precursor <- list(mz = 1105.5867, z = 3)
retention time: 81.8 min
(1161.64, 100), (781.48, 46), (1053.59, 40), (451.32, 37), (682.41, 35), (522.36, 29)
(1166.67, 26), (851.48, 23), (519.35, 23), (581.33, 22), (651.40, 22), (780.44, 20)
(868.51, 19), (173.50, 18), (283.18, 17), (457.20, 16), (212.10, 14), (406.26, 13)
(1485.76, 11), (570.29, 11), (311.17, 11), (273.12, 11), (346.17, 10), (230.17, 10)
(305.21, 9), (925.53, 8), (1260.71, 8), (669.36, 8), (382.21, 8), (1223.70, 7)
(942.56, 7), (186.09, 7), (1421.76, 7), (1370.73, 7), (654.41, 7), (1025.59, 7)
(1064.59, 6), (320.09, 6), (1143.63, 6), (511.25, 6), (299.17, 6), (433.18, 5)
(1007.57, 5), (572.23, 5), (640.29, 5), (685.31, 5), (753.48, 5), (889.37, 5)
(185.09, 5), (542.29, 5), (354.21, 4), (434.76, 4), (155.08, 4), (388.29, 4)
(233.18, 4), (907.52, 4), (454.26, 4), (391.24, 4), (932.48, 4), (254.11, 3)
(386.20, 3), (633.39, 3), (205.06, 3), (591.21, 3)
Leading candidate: [+304.2071]-TIYVSGQIGM[+15.9949]DPSSGQLVPGGVAEEAK[+304.2071] (prob. 0.99)
Modifications: a TMTpro tag on the N-terminus, oxidation on M10 and a TMTpro tag on K27; Molecular formula: C132[13C]14H238N32[15N]4O48S; Mass error: +0.7 ppm; Cleavages seen: 20 of 26; Observed mass: 3313.738 Da; Order taken from the database: P12-L17, G21-V22
Marked peaks: 155.08 [int(PG)], 185.09 [int(PS)], 186.09 [int(GQ)], 205.06 [int(GM[+15.9949])], 212.10 [int(PGG)], 273.12 [int(SGQ)], 299.17 [int(GQI)], 305.21 [whole tag], 311.17 [int(VPGG)], 320.09 [int(GM[+15.9949]D)], 382.21 [y(4)-NH3++], 386.20 [int(SGQI)], 406.26 [b(1)+], 433.18 [int(IGM[+15.9949]D)], 451.32 [y(1)+], 457.20 [int(PSSGQ)], 511.25 [int(PGGVAE)], 519.35 [b(2)+], 522.36 [y(2)+], 570.29 [int(PSSGQL)], 581.33 [y(9)++], 633.39 [y(3)-H2O+], 651.40 [y(3)+], 654.41 [a(3)+], 682.41 [b(3)+], 753.48 [a(4)+], 780.44 [y(4)+], 781.48 [b(4)+], 851.48 [y(5)+], 868.51 [b(5)+], 907.52 [b(6)-H2O+], 925.53 [b(6)+], 1007.57 [y(7)+], 1025.59 [a(7)+], 1053.59 [b(7)+], 1064.59 [y(8)+], 1143.63 [y(9)-H2O+], 1161.64 [y(9)+], 1166.67 [b(8)+], 1223.70 [b(9)+], 1260.71 [y(10)+], 1370.73 [b(10)+], 1421.76 [b(11)-CH4SO+], 1485.76 [b(11)+]

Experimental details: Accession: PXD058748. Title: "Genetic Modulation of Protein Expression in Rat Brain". Derived from Rattus norvegicus. Sample conditions: material: whole brain. The protease used was trypsin. These are HCD spectra acquired on Orbitrap Fusion.